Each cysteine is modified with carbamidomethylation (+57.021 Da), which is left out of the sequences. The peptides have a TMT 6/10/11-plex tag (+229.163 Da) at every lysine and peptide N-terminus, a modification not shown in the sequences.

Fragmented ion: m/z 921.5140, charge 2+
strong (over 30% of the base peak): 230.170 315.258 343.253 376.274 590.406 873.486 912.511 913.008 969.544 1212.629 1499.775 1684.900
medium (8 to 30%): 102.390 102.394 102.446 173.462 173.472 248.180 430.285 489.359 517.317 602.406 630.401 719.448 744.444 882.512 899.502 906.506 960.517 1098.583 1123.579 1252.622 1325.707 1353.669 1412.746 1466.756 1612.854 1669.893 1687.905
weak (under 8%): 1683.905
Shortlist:
* ISSLNESYETLK	99%
Modified residues: only the fixed ones; Elemental formula: C76[13C]8H138N16[15N]2O27; Cleavages seen: 11 of 11; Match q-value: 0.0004; Protein match: V-type proton ATPase subunit a (CTHT_0006730, G0RYH7); Protein positions: 115-126; Observed mass: 1841.013 Da; Residues the ladder does not order: none
Marked peaks: tag ion at 230.170, a1 at 315.258, b1 at 343.253, y1 at 376.274, b2 at 430.285, y2 at 489.359, b3 at 517.317, y3 at 590.406, a4 at 602.406, b4 at 630.401, y4 at 719.448, b5 at 744.444, b6 at 873.486, y5 at 882.512, p-H2O(2+) at 912.511, p-NH3(2+) at 913.008, b7 at 960.517, y6 at 969.544, y7 at 1098.583, b8 at 1123.579, y8 at 1212.629, b9 at 1252.622, y9 at 1325.707, b10 at 1353.669, y10 at 1412.746, b11 at 1466.756, y11 at 1499.775

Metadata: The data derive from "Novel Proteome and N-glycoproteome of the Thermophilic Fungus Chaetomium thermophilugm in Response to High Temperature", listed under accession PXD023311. Sample origin: Thermochaetoides thermophila. Sample details: strain: CGMCC 3.17990; material: mycelium; medium: CCM medium; time: 3 days growth; temperature: 30, 50 and 55 °C mixed in one TMT set; fraction: 2. Proteins were subjected to digestion with trypsin. Recorded with HCD fragmentation (instrument: Q Exactive Plus).